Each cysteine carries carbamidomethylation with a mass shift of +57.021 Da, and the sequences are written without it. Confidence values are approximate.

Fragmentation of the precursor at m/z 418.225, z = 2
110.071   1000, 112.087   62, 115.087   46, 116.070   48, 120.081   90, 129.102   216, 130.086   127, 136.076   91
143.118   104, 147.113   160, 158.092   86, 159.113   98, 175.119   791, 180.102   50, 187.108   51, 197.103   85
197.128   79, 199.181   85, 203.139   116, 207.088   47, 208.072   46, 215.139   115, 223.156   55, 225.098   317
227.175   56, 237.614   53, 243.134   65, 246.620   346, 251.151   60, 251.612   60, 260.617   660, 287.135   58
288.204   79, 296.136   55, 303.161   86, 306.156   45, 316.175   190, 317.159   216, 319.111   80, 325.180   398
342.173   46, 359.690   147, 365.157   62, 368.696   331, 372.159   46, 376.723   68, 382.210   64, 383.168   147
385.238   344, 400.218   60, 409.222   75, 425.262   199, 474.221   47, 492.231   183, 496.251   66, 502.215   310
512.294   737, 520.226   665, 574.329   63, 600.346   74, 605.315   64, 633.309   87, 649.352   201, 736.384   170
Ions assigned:
203.139	y2+
225.098	b2+
296.136	b3+
383.168	b4+
520.226	b5+
260.617	b5++
633.309	b6+
317.159	b6++
207.088	b2-H2O+
365.157	b4-H2O+
502.215	b5-H2O+
251.612	b5-H2O++
197.103	a2+
492.231	a5+
605.315	a6+
409.222	precursor-H2O++
110.071	immonium H
Best match: HSASHLLA
Confidence: 0.90
Formula: C36H58N12O11 | Share of listed intensity explained: 39% | Backbone bonds with an ion: 5 of 7 | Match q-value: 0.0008 | Source protein: Threonine--tRNA ligase (thrS, A0A857DG65) | Protein positions: 73-80 | Protein's organism: Dehalobacter restrictus | Neutral mass: 834.435 Da | Specificity: one end was not made by the enzyme | Order taken from the database: H1-S2, L7-A8

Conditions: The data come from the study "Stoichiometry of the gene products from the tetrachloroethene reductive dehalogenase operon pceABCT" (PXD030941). The sample derives from Dehalobacter restrictus. Digestion protease: trypsin. The fragmentation method was HCD, and the measurements were made on Orbitrap Exploris 480.